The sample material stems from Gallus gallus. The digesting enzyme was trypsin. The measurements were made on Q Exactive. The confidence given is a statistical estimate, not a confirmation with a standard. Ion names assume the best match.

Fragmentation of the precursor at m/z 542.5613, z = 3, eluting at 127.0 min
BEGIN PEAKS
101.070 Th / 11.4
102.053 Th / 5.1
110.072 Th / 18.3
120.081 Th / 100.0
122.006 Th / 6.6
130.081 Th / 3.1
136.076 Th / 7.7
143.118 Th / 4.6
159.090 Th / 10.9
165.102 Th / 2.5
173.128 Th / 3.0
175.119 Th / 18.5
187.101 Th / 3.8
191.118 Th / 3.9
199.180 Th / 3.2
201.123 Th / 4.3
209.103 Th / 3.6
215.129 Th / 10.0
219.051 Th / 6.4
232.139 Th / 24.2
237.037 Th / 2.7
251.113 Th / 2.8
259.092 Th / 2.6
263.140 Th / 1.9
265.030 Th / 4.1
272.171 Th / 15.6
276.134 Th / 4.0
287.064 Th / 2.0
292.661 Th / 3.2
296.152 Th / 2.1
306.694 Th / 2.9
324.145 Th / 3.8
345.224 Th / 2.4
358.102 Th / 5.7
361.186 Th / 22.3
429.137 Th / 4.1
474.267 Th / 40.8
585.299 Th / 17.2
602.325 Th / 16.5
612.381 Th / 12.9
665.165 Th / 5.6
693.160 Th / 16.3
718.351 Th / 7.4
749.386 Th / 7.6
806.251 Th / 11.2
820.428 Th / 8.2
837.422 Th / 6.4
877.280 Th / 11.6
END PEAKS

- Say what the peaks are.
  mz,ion
175.12,y(1)
232.14,y(2)
361.19,y(3)
474.27,y(4)
602.33,y(5)
749.39,y(6)
820.43,y(7)
265.03,b(2)
693.16,b(6)
806.25,b(7)
877.28,b(8)
585.30,y(5)-NH3
292.66,y(5)-H2O++
237.04,a(2)
665.17,a(6)
209.10,int(HA)
276.13,int(FQ)
287.06,int(C(mmts)H)
358.10,int(AC(mmts)H)
429.14,int(AC(mmts)HA)
101.07,Q immonium
110.07,H immonium
120.08,F immonium

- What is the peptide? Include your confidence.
  C(mmts)DAC(mmts)HAIAFQLEGR 99%

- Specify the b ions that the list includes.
  b2, b6, b7 and b8.

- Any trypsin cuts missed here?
  None present.